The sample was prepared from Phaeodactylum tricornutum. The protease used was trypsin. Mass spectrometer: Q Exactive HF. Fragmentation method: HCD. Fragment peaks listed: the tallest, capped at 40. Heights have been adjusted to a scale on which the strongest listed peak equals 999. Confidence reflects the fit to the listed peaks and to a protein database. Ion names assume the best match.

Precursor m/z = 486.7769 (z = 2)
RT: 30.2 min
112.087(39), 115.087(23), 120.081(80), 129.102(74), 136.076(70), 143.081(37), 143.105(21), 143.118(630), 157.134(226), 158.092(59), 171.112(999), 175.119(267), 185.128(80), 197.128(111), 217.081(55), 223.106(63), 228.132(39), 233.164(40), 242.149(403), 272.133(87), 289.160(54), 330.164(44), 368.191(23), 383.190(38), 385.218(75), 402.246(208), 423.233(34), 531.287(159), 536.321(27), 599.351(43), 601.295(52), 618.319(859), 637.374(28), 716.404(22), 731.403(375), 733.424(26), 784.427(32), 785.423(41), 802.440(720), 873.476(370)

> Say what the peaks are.
175.119 -> y1; 289.160 -> y2; 402.246 -> y3; 531.287 -> y4; 618.319 -> y5; 731.403 -> y6; 802.440 -> y7; 873.476 -> y8; 171.112 -> b2; 242.149 -> b3; 158.092 -> y1-NH3; 272.133 -> y2-NH3; 385.218 -> y3-NH3; 601.295 -> y5-NH3; 784.427 -> y7-H2O; 143.118 -> a2; 115.087 -> int(AA-CO); 143.081 -> int(AA); 157.134 -> int(AL-CO); 185.128 -> int(AL); 217.081 -> int(SE); 228.132 -> int(LN); 330.164 -> int(LSE); 112.087 -> imm(R-NH3)

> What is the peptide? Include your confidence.
VAALSELNR
How sure: 99%
Alternatives: none